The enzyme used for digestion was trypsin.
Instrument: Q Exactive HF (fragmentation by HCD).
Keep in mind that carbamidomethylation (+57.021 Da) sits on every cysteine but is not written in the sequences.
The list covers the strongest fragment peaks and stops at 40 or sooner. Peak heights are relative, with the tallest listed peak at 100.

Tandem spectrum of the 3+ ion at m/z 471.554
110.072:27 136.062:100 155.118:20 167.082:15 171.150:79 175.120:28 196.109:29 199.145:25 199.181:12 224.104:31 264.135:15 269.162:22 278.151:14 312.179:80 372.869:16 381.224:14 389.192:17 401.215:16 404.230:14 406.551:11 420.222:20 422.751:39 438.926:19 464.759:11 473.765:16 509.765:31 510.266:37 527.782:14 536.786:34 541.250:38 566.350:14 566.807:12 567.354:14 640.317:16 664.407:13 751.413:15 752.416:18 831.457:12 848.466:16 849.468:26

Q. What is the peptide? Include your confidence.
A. GGS[Phospho]LLQHVGGDHR - 99%

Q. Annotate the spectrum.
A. 312.179 -> y2 | 541.250 -> y5 | 510.266 -> y9++ isotope | 509.765 -> y9++ | 175.120 -> y1 | 110.072 -> imm. H | 389.192 -> y7++ | 640.317 -> y6 | 831.457 -> b9-H3PO4

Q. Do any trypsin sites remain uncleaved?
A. Missed cleavages: none.

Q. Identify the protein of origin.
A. E3 ubiquitin-protein ligase RNFT2 (RNFT2, Q96EX2), residues 123 to 135.